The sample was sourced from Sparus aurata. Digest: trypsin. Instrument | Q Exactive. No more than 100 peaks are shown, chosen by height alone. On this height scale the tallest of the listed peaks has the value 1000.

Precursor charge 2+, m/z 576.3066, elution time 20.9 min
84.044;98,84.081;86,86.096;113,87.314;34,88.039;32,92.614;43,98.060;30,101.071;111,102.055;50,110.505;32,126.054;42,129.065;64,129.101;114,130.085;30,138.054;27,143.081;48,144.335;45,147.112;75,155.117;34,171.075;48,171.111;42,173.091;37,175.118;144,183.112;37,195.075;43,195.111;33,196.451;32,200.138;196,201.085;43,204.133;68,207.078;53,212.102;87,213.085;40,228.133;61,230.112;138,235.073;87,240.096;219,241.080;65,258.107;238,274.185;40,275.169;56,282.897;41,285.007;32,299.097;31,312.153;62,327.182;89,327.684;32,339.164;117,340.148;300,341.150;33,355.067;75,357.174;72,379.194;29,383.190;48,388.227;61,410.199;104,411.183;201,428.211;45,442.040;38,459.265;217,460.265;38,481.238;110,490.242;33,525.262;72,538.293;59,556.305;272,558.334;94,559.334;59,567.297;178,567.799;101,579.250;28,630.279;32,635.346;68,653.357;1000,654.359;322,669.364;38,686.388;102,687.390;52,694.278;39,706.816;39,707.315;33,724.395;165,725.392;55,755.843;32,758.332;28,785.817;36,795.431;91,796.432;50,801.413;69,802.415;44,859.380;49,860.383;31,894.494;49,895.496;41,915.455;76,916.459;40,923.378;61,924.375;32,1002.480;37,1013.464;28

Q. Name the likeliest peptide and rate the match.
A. QEVAAPPPSAGK [confident, 99%]

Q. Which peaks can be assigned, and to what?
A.
84.04,E-H2O immonium
84.08,K-NH3 immonium
101.07,a1
102.06,E immonium
129.07,internal AG
129.10,y1-H2O
130.09,y1-NH3
143.08,internal AA
147.11,y1
171.11,internal VA
195.11,internal PP
204.13,y2
230.11,a2
240.10,b2-H2O
241.08,b2-NH3
258.11,b2
275.17,y3
327.18,y7^2+
327.68,y7^2+ isotope
339.16,b3-H2O
340.15,b3-NH3
341.15,b3-NH3 isotope
357.17,b3
379.19,internal PPPS
410.20,b4-H2O
411.18,b4-NH3
428.21,b4
481.24,b5-H2O
538.29,y6-H2O
556.31,y6
567.30,precursor-H2O^2+
567.80,precursor-H2O^2+ isotope
635.35,y7-H2O
653.36,y7
654.36,y7 isotope
724.40,y8
725.39,y8 isotope
795.43,y9
796.43,y9 isotope
894.49,y10
895.50,y10 isotope
Likely also present: M(+15.99)SNDQVANVR, charge 2, m/z 575.27; its peaks: y1 175.12, b2 235.07, y2 274.19, y3 388.23, y4 459.27, y5 558.33, y6 686.39, y7 801.41, y8 915.46